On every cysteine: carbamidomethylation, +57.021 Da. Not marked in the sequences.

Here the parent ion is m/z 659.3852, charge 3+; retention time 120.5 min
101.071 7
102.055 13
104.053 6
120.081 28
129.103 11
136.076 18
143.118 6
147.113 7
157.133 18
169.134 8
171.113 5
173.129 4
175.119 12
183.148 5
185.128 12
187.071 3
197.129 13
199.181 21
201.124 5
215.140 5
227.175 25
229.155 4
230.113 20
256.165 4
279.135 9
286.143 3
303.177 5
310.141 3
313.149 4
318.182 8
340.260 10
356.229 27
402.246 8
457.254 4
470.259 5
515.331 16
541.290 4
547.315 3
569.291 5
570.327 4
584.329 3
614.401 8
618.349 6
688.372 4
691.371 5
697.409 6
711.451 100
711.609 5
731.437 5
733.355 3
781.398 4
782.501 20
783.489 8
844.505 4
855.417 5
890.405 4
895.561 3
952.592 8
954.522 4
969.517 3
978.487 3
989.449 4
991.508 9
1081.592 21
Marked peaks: 175.119 is y1; 303.177 is y2; 402.246 is y3; 515.331 is y4; 614.401 is y5; 711.451 is y6; 356.229 is y6++; 895.561 is y8; 952.592 is y9; 227.175 is b2; 340.260 is b3; 697.409 is b6; 1081.592 is b10; 199.181 is a2; 143.118 is int. GL-CO; 157.133 is int. LA-CO; 169.134 is int. PV-CO; 171.113 is int. GL; 185.128 is int. LA; 187.071 is int. EG; 197.129 is int. PV; 569.291 is int. PTEGLA; 101.071 is Imm-Q; 102.055 is Imm-E
Candidate: LLILDEPTEGLAPVIVQR
Probability: 0.99
Runners-up: none
PTMs: none | Elemental formula: C90H154N22O27 | Theoretical neutral mass: 1975.1354 Da | Precursor mass error: -0.8 ppm | Matched intensity: 58% | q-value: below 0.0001 | Measured neutral mass: 1975.134 Da | Residues the ladder does not order: L4-E6, P7-E9, L11-A12

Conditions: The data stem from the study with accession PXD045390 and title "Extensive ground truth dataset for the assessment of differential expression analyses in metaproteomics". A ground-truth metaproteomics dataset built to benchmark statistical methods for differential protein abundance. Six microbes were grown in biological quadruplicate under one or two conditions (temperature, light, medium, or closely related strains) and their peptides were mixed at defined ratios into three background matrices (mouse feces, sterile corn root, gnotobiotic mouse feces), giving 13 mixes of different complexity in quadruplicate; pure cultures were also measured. Proteolysis: trypsin. Measured on Orbitrap Exploris 480 (HCD).